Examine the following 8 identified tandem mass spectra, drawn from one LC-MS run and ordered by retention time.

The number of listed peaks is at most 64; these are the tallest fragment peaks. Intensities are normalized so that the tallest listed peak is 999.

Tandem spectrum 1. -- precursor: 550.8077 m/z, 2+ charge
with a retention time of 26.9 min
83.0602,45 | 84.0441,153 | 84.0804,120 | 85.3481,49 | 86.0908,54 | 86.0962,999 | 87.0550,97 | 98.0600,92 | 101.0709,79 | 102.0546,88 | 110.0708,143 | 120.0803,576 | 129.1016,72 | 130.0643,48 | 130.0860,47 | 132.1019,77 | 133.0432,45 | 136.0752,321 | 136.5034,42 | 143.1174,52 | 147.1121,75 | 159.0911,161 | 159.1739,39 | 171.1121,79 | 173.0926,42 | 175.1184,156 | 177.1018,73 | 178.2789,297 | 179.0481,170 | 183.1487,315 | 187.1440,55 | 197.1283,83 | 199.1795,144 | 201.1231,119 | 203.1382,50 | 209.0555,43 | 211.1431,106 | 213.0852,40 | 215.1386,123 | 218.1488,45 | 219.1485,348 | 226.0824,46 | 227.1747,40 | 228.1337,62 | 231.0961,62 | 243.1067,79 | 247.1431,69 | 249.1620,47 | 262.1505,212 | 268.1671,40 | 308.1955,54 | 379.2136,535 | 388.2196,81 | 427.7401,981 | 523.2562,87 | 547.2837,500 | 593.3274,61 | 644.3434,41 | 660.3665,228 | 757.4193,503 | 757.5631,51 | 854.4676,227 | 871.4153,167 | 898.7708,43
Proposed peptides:
1. FVPPIGVESR	99%
Elemental formula: C51H81N13O14
Theoretical neutral mass: 1099.6026 Da
Bonds covered: 6 of 9
Measured neutral mass: 1099.601 Da
Order taken from the database: F1-V2, G6-E8
Assignments:
* 86.0962 = imm L/I
* 427.7401 = y8^2
* 120.0803 = imm F
* 379.2136 = y7^2
* 757.4193 = y7
* 547.2837 = y5
* 219.1485 = a2
* 183.1487 = int. PI-CO
* 660.3665 = y6
* 854.4676 = y8
* 262.1505 = y2
* 175.1184 = y1
* 84.0441 = imm E-H2O
* 211.1431 = int. PI
* 102.0546 = imm E
* 197.1283 = int. VP
* 171.1121 = int. IG
* 247.1431 = b2
* 593.3274 = int. PPIGVE
* 308.1955 = int. PPI
* 143.1174 = int. IG-CO
* 268.1671 = int. PIG

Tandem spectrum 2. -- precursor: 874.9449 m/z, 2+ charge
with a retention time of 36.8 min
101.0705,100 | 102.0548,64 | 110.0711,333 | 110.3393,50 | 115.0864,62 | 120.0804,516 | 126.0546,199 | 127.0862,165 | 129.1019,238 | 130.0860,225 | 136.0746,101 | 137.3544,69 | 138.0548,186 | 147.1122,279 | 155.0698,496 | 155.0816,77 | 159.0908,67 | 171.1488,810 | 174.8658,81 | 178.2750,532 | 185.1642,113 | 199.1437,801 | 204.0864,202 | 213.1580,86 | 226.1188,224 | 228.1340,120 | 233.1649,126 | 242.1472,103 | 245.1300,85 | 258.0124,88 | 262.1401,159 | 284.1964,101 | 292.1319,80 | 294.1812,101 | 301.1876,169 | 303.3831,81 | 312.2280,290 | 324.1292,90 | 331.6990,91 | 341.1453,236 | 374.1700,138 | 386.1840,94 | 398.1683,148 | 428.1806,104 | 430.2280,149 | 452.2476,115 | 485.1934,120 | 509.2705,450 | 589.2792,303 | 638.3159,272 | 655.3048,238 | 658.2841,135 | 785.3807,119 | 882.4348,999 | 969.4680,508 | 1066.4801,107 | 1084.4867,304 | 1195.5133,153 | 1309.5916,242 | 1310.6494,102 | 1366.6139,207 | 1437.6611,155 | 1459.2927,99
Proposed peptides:
1. VVIAGPQDSPFEGGTFK	99%
Elemental formula: C80H121N19O25
Theoretical neutral mass: 1747.8781 Da
Bonds covered: 13 of 16
Measured neutral mass: 1747.875 Da
Order taken from the database: P6-Q7, G14-T15
Assignments:
* 882.4348 = y8
* 171.1488 = a2
* 199.1437 = b2
* 120.0804 = imm F
* 969.4680 = y9
* 509.2705 = y5
* 1084.4867 = y10
* 312.2280 = b3
* 147.1122 = y1
* 638.3159 = y6
* 1309.5916 = y12
* 129.1019 = y1-H2O
* 655.3048 = y12^2
* 341.1453 = int. PQD
* 130.0860 = y1-NH3
* 226.1188 = int. PQ
* 1366.6139 = y13
* 127.0862 = int. GP-CO
* 1437.6611 = y14
* 1195.5133 = y11-NH3
* 398.1683 = int. GPQD
* 374.1700 = int. PFE
* 785.3807 = y7
* 452.2476 = y4
* 185.1642 = int. VI-CO
* 1066.4801 = y10-H2O
* 242.1472 = int. IAG
* 284.1964 = int. VIA
* 294.1812 = y2
* 101.0705 = imm Q
* 213.1580 = int. VI
* 245.1300 = int. PF
* 155.0816 = int. GP
* 102.0548 = imm E

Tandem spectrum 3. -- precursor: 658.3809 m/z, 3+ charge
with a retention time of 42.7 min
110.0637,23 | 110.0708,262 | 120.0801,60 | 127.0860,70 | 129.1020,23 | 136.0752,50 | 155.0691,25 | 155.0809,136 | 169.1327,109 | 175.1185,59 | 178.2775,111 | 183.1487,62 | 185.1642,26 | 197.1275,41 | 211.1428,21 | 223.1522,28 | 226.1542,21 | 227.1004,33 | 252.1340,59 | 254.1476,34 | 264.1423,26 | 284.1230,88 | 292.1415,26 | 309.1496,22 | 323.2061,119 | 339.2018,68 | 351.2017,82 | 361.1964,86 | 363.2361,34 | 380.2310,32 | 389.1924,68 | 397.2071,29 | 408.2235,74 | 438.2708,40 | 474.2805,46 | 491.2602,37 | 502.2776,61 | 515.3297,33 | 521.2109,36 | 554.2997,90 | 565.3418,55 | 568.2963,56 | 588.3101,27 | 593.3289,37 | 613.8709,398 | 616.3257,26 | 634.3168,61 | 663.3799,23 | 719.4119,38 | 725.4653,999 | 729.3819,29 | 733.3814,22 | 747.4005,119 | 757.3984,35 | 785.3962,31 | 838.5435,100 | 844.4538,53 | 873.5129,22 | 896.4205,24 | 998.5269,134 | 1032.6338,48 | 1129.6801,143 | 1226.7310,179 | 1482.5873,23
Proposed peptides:
1. PGPVGPELPPGHIPIQVIR	90%
Elemental formula: C92H149N25O23
Theoretical neutral mass: 1972.1258 Da
Bonds covered: 13 of 18
Measured neutral mass: 1972.121 Da
Order taken from the database: P1-G2, P6-E7, P14-I15, Q16-I18
Assignments:
* 725.4653 = y6
* 613.8709 = y11^2
* 110.0708 = imm H
* 1226.7310 = y11
* 1129.6801 = y10
* 155.0809 = b2
* 998.5269 = b11
* 323.2061 = a4
* 747.4005 = b8
* 169.1327 = int. PV-CO
* 838.5435 = y7
* 284.1230 = int. GPE
* 351.2017 = b4
* 408.2235 = b5
* 127.0860 = a2
* 389.1924 = int. PPGH
* 339.2018 = int. PIQ
* 183.1487 = int. LP-CO
* 502.2776 = int. PPGHI
* 634.3168 = b7
* 252.1340 = b3
* 175.1185 = y1
* 568.2963 = b12^2
* 565.3418 = y10^2
* 844.4538 = b9
* 1032.6338 = y9
* 197.1275 = int. PV
* 438.2708 = int. PIQV
* 593.3289 = int. PVGPEL
* 363.2361 = y6^2
* 254.1476 = int. GPV
* 515.3297 = y4
* 227.1004 = int. PE
* 380.2310 = a5
* 397.2071 = int. GPEL
* 292.1415 = int. PGH
* 211.1428 = int. LP

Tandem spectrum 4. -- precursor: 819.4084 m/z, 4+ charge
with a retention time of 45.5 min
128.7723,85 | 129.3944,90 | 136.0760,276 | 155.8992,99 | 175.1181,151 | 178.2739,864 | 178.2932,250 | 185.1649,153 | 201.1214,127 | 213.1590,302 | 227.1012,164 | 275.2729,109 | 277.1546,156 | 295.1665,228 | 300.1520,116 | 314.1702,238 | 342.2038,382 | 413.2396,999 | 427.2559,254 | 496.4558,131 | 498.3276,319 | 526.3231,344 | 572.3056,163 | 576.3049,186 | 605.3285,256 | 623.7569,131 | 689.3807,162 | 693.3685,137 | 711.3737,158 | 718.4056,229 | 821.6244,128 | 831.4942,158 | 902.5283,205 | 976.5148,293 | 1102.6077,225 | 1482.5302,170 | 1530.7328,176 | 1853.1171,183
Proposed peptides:
1. ALDRPASPPAPSGSQQGPEEEAAEALLTETVR	90%
Elemental formula: C138H224N40O52
Theoretical neutral mass: 3273.6113 Da
Bonds covered: 10 of 31
Measured neutral mass: 3273.604 Da
Order taken from the database: A1-D3, R4-P5, A6-S7, P8-A10, P11-A22, A23-E24, T28-V31
Assignments:
* 976.5148 = b10
* 605.3285 = y5
* 427.2559 = int. EALL
* 314.1702 = int. EAL
* 718.4056 = y6
* 1102.6077 = y10
* 902.5283 = y8
* 831.4942 = y7
* 711.3737 = b7
* 277.1546 = b5^2
* 175.1181 = y1
* 693.3685 = b7-H2O
* 300.1520 = b3

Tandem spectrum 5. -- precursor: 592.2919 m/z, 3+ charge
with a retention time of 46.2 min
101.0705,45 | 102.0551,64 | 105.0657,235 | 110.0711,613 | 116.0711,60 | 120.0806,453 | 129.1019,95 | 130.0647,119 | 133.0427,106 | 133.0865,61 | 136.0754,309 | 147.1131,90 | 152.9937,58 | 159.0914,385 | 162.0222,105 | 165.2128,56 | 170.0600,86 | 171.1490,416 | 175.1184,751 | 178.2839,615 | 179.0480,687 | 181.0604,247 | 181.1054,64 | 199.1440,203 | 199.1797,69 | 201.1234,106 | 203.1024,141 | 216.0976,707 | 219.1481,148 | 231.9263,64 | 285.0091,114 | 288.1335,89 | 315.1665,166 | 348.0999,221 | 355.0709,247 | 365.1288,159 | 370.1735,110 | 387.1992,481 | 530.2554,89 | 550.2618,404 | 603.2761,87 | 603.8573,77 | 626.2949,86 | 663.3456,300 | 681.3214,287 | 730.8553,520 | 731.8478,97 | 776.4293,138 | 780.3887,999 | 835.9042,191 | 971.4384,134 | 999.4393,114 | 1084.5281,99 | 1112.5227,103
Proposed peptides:
1. SQVVFSAEELIYPDR with a sodium ion in place of a proton (+21.982 Da) (unlocalised)	90%
Measured neutral mass: 1773.854 Da
Assignments:
* 780.3887 = y13^2
* 175.1184 = y1
* 216.0976 = b2
* 730.8553 = y12^2
* 387.1992 = y3
* 120.0806 = imm F
* 171.1490 = int. VV-CO
* 550.2618 = y4
* 136.0754 = imm Y
* 663.3456 = y5
* 681.3214 = y11^2
* 199.1440 = int. VV
* 835.9042 = y14-NH3^2
* 315.1665 = b3
* 776.4293 = y6
* 971.4384 = a9
* 999.4393 = b9
* 370.1735 = y3-NH3
* 1112.5227 = b10
* 1084.5281 = a10
* 102.0551 = imm E
* 101.0705 = imm Q

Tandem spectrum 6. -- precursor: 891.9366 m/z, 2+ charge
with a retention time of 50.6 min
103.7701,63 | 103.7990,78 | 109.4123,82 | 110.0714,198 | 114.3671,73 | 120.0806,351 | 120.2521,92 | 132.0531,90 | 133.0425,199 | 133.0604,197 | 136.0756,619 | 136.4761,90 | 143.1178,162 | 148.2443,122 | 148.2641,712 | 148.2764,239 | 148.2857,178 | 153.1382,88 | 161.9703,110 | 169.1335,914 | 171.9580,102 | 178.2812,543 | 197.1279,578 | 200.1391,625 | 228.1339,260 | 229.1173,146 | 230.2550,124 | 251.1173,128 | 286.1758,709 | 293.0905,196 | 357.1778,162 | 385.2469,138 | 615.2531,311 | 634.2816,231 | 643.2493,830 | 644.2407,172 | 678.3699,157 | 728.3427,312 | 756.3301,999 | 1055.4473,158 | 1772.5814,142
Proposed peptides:
1. FNDEHIPDSPFVVPVA	90%
Elemental formula: C83H119N19O25
Theoretical neutral mass: 1781.8625 Da
Bonds covered: 5 of 15
Measured neutral mass: 1781.859 Da
Order taken from the database: F1-H5, P7-S9, P10-V12, P14-A16
Assignments:
* 756.3301 = b6
* 643.2493 = b5
* 286.1758 = y3
* 120.0806 = imm F
* 728.3427 = a6
* 615.2531 = a5
* 110.0714 = imm H
* 1055.4473 = b9
* 385.2469 = y4

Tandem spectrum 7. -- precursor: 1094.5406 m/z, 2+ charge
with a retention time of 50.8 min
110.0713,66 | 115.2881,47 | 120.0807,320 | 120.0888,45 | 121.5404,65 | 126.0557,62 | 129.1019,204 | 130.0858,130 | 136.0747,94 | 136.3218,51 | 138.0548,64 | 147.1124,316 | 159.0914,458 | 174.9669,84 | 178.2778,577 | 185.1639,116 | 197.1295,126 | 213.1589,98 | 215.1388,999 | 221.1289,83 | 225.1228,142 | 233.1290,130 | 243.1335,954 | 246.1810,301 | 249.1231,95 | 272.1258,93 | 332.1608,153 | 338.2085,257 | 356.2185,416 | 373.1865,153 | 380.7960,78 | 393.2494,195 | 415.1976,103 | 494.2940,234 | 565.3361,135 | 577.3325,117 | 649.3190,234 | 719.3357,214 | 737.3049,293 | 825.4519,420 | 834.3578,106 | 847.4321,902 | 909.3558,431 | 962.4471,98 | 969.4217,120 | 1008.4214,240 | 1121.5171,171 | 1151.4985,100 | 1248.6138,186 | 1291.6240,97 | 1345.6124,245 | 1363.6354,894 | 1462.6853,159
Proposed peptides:
1. EILVGDVGQTVDDPYATFVK with a sodium ion in place of a proton (+21.982 Da) (unlocalised)	90%
Measured neutral mass: 2187.067 Da
Assignments:
* 215.1388 = a2
* 243.1335 = b2
* 1363.6354 = b13
* 825.4519 = y7
* 356.2185 = b3
* 120.0807 = imm F
* 147.1124 = y1
* 246.1810 = y2
* 338.2085 = b3-H2O
* 1345.6124 = b13-H2O
* 494.2940 = y4
* 129.1019 = y1-H2O
* 393.2494 = y3
* 1462.6853 = y13
* 332.1608 = int. PYA
* 225.1228 = b2-H2O
* 565.3361 = y5
* 130.0858 = y1-NH3
* 185.1639 = int. LV-CO
* 213.1589 = int. LV
* 962.4471 = y8
* 249.1231 = int. TF
* 136.0747 = imm Y
* 272.1258 = int. VGD
* 221.1289 = int. TF-CO

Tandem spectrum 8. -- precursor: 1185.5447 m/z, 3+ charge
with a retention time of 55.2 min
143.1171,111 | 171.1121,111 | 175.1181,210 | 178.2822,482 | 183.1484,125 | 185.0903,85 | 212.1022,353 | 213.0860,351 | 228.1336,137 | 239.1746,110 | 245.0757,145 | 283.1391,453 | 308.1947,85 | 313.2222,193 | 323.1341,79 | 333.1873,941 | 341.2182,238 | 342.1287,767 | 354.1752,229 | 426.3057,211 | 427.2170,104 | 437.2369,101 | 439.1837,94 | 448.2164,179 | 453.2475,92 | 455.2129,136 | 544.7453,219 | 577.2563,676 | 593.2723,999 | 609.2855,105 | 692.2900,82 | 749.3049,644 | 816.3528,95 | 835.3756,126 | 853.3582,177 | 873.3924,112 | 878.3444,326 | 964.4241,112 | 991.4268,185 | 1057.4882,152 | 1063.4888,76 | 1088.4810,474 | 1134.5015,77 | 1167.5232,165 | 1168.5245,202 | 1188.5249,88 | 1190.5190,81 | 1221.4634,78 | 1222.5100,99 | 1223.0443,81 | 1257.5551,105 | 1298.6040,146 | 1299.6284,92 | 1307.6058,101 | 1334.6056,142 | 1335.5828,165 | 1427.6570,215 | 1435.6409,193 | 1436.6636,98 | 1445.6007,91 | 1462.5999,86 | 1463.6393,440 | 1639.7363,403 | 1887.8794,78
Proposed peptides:
1. LGLGIDEDEVAAEEPNAAVPDEIPPLEGDEDASR with a sodium ion in place of a proton (+21.982 Da); the site is not settled	90%
Measured neutral mass: 3553.612 Da
Assignments:
* 593.2723 = y11^2
* 333.1873 = y3
* 342.1287 = int. PDE
* 577.2563 = y5
* 749.3049 = y7
* 1088.4810 = y10
* 283.1391 = int. PNA
* 1463.6393 = b14
* 1639.7363 = y15
* 212.1022 = int. PN
* 213.0860 = int. PD
* 878.3444 = y8
* 341.2182 = b4
* 354.1752 = int. PNAA
* 544.7453 = y10^2
* 1427.6570 = y13
* 175.1181 = y1
* 1168.5245 = y11-H2O+i
* 313.2222 = a4
* 991.4268 = y9
* 448.2164 = y4
* 1167.5232 = y11-H2O
* 1298.6040 = y12
* 245.0757 = int. ED
* 1334.6056 = b13
* 228.1336 = int. GLG
* 455.2129 = int. PDEI
* 835.3756 = b8
* 964.4241 = b9
* 143.1171 = a2
* 171.1121 = b2
* 609.2855 = int. PPLEGD
* 437.2369 = int. EIPP
* 453.2475 = int. PNAAV
* 308.1947 = int. IPP
* 185.0903 = int. PD-CO
* 692.2900 = y6
* 1063.4888 = b10

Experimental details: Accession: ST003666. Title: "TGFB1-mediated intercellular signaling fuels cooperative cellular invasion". Sample organism: Homo sapiens. Conditions of this sample: material: conditioned medium; strain: follower subpopulation. Digested with trypsin. Peptides were fragmented with HCD and the spectra were recorded on Thermo Orbitrap Fusion Lumos Tribrid.